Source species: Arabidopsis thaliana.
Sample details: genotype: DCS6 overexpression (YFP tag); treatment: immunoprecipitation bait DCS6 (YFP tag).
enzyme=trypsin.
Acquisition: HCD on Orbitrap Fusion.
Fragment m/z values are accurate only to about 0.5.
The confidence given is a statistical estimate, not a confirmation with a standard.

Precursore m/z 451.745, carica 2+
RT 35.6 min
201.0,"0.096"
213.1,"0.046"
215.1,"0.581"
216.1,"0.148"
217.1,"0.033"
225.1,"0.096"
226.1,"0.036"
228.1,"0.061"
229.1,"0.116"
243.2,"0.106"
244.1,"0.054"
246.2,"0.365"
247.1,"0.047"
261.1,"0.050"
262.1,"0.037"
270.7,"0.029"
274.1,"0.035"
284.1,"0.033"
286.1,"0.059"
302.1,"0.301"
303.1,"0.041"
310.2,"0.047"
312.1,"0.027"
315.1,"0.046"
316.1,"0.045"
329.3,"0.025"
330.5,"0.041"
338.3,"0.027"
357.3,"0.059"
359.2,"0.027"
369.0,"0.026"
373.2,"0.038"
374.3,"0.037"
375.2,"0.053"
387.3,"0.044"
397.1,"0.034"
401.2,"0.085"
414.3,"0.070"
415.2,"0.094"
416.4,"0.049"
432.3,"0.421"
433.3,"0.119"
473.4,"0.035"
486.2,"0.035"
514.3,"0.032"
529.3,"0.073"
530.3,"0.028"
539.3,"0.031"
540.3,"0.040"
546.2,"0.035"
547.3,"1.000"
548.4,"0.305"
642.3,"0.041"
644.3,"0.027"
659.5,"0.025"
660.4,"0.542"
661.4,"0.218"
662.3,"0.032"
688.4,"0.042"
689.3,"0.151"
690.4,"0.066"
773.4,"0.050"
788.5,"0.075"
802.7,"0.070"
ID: NKNENKR
Match probability: 30%
Could also be: TLSATDVVP (20%)
Ions assigned (best match): 215.1 -> a2; 225.1 -> b2-H2O; 243.2 -> b2; 329.3 -> a3; 357.3 -> b3; 486.2 -> b4; 660.4 -> y5; 661.4 -> y5 13C; 788.5 -> y6